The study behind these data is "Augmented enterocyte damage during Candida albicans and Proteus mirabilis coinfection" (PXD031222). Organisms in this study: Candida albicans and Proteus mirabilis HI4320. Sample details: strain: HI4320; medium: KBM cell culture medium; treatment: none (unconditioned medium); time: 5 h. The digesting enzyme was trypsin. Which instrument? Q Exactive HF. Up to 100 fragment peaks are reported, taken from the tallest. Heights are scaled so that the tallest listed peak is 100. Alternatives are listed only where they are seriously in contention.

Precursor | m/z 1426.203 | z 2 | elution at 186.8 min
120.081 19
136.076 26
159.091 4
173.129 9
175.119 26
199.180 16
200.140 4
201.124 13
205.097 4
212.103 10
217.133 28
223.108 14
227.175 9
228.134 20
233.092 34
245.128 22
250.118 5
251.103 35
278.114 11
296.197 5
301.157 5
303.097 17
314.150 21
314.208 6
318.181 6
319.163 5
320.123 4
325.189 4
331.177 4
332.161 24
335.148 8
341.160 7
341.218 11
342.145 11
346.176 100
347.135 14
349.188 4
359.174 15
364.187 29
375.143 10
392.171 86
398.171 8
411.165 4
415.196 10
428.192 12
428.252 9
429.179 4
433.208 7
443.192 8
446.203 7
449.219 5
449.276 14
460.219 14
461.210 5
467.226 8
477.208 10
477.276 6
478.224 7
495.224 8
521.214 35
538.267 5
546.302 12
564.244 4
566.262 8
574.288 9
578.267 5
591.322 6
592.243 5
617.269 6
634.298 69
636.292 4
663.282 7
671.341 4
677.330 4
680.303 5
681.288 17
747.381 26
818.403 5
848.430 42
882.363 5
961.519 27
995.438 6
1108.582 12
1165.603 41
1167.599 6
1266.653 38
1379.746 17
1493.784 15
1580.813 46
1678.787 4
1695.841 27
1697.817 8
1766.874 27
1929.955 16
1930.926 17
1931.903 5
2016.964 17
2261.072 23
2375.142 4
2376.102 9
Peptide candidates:
1. YSLINPFSYADSNLTGFLTILEGC[+57.0215]R [0.99]
Chemical formula: C129H195N31O40S
Intensity explained: 80%
Backbone bonds with an ion: 22 of 24
Source protein: Nucleotide sugar epimerase (wbnF, B4F144)
Protein positions: 91-115
Observed mass: 2850.391 Da
Order not fixed by the main ion series: Y1-S2, P6-F7
Fragment ions:
m/z 120.081: imm F
m/z 136.076: imm Y
m/z 173.129: int SL-CO
m/z 175.119: y1
m/z 199.180: int LI-CO
m/z 200.140: int IN-CO
m/z 201.124: int SL
m/z 205.097: int GF
m/z 212.103: int NP
m/z 217.133: int PF-CO
m/z 223.108: a2
m/z 227.175: int LI
m/z 228.134: int IN
m/z 233.092: b2-H2O
m/z 245.128: int PF
m/z 251.103: b2
m/z 296.197: int SLI-H2O
m/z 314.150: int PFS-H2O
m/z 314.208: int SLI
m/z 318.181: int GFL
m/z 325.189: int INP
m/z 332.161: int PFS
m/z 335.148: y2
m/z 341.218: int LIN
m/z 346.176: b3-H2O
m/z 359.174: int NPF
m/z 364.187: b3
m/z 375.143: y3-NH3
m/z 392.171: y3
m/z 398.171: int FSY
m/z 428.252: int SLIN
m/z 446.203: int NPFS
m/z 449.276: a4
m/z 477.276: b4
m/z 495.224: int PFSY
m/z 521.214: y4
m/z 566.262: int PFSYA
m/z 574.288: b5-NH3
m/z 617.269: y5-NH3
m/z 634.298: y5
m/z 671.341: b6-NH3
m/z 681.288: int PFSYAD
m/z 747.381: y6
m/z 818.403: b7-NH3
m/z 848.430: y7
m/z 961.519: y8
m/z 1108.582: y9
m/z 1165.603: y10
m/z 1266.653: y11
m/z 1379.746: y12
m/z 1493.784: y13
m/z 1580.813: y14
m/z 1695.841: y15
m/z 1766.874: y16
m/z 1929.955: y17
m/z 2016.964: y18
m/z 2261.072: y20
m/z 2375.142: y21